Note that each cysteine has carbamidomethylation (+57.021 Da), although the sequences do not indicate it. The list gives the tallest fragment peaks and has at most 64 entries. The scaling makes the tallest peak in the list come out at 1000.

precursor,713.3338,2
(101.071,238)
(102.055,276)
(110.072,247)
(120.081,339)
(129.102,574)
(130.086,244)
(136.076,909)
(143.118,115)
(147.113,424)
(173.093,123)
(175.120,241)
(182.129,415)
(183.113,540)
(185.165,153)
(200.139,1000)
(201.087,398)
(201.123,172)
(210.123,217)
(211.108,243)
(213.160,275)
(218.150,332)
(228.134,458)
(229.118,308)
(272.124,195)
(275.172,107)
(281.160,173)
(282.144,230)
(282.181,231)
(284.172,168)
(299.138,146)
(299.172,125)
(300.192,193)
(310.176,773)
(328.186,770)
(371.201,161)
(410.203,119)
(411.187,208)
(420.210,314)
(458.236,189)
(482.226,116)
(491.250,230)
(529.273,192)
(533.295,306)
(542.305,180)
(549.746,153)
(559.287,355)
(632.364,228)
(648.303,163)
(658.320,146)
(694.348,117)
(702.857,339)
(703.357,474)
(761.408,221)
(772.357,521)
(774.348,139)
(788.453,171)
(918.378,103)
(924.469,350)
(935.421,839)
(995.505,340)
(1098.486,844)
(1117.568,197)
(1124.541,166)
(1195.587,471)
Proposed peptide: [Formyl]-ISVYYNEASSHK
How sure: leaning
Other contenders: IS[Formyl]VYYNEASSHK, doubtful
Peak labels under the best match: immonium E 102.055, immonium H 110.072, y1-H2O 129.102, y1-NH3 130.086, immonium Y 136.076, y1 147.113, a2 201.123, b2-H2O 211.108, b2 229.118, y2 284.172, a3 300.192, b3-H2O 310.176, b3 328.186, y3 371.201, y4 458.236, b4 491.250, y5 529.273, y9++ 549.746, y6 658.320, y7 772.357, y8 935.421, y9 1098.486

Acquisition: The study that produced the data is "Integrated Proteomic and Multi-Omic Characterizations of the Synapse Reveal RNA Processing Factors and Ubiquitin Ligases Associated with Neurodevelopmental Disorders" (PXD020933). Species listed for the study: Homo sapiens and Mus musculus. Sample details: strain: hiPSC-derived induced neurons; material: induced neurons; time: 3 weeks; extract: postsynaptic density fraction. Protein cleavage by trypsin. Peptides were fragmented with HCD and the spectra were recorded on Q Exactive.